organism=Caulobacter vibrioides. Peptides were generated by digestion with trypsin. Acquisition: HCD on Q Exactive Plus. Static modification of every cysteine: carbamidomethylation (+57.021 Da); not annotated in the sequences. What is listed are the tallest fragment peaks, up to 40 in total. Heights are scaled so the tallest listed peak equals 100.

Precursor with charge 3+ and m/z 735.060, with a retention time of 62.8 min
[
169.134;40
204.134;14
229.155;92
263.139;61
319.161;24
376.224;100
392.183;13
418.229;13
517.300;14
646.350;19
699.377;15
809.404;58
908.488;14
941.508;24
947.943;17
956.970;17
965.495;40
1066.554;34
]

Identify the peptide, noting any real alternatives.
LKDGWVELPVTGVYEVVDGK
Confidence: 99%
Not ruled out: nothing close

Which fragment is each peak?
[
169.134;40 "none"
204.134;14 "y2"
229.155;92 "none"
263.139;61 "internal VY"
319.161;24 "y3"
376.224;100 "none"
392.183;13 "internal VYE"
418.229;13 "y4"
517.300;14 "y5"
646.350;19 "none"
699.377;15 "b6"
809.404;58 "y7"
908.488;14 "none"
941.508;24 "b8"
947.943;17 "none"
956.970;17 "none"
965.495;40 "y9"
1066.554;34 "y10"
]

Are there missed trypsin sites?
1 found, after K2.

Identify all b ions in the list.
b6 and b8.